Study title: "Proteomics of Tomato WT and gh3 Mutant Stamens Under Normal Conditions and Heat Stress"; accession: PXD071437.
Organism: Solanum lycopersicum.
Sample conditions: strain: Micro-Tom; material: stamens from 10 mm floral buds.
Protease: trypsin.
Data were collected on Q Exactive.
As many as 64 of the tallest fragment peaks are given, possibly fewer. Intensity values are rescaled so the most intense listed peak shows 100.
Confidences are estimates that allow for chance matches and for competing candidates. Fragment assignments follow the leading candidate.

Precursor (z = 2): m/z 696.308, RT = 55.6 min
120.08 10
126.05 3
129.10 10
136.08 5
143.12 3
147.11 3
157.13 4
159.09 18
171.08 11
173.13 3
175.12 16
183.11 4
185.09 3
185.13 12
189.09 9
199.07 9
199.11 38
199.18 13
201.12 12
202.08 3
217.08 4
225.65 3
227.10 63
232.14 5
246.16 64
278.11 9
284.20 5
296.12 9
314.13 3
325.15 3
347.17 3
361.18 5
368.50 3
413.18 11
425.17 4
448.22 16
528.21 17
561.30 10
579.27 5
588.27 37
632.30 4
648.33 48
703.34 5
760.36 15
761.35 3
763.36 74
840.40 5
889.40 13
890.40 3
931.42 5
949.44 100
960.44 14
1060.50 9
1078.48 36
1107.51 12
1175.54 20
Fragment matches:
159.09  immonium W
173.13  int(SL-28)
175.12  y1
183.11  int(SL-18)
185.09  int(SP)
189.09  a2
199.07  b2-18
199.11  int(PE-28)
201.12  int(SL)
217.08  b2
227.10  int(PE)
246.16  y2
296.12  b3-18
314.13  b3
361.18  y3
413.18  int(PEW)
425.17  b4-18
448.22  y4
528.21  int(PEWD)
561.30  y5
579.27  y10-18^2
588.27  y10^2
648.33  y6
763.36  y7
931.42  y8-18
949.44  y8
1078.48  y9
1175.54  y10
Proposed peptides: {"ESPEWDSLSDAR": "confident, 99%"}
Modifications: none | Bond coverage: 10 of 11 | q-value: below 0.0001 | Protein: oligopeptidase A (LOC101254150, A0A3Q7FYP5) | Location: 227-238 | Measured neutral mass: 1390.601 Da
Another precursor seems to contribute: IAVFAEGAAADEAR (2+), giving b2 185.13, b3 284.20, y6 632.30, y7 703.34, y8 760.36, y9 889.40, y10 960.44, y11 1107.51